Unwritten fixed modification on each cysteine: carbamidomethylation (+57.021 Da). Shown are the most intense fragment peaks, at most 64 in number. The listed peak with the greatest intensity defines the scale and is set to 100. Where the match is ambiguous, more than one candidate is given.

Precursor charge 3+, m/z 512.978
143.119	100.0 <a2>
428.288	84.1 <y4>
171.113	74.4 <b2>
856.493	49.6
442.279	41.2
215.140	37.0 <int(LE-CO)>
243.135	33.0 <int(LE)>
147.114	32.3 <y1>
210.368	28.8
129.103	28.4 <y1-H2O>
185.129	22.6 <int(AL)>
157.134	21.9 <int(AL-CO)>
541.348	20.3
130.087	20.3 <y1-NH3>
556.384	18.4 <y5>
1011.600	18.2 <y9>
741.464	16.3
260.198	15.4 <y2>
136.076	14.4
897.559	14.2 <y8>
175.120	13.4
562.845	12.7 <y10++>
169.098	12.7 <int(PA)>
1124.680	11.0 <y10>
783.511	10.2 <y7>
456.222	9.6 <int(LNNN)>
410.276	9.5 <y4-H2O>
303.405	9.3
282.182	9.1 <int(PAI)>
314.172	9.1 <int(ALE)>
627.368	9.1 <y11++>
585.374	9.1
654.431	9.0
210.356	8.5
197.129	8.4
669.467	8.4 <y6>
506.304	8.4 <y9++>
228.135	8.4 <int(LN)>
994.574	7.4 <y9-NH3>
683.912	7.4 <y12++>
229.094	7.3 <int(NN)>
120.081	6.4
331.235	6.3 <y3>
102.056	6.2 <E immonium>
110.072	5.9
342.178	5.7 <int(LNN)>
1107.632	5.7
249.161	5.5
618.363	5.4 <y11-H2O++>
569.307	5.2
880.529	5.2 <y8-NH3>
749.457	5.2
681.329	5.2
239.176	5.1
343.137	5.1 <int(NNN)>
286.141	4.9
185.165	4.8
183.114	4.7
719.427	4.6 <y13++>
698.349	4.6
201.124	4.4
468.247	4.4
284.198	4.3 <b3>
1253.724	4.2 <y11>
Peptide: VALELNNNLKPAIK (high)
Mods: none | Formula: C69H121N19O20 | Monoisotopic mass: 1535.9035 Da | Share of listed intensity explained: 70% | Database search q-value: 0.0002 | Source protein: fumarate hydratase (Fum1, Q8SXM1) | Position in protein: 184-197 | Taxon: Drosophila melanogaster

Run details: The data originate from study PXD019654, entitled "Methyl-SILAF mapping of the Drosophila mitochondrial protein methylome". The sample originates from Drosophila melanogaster. The sample was digested using trypsin. The technique used to fragment the peptides was HCD.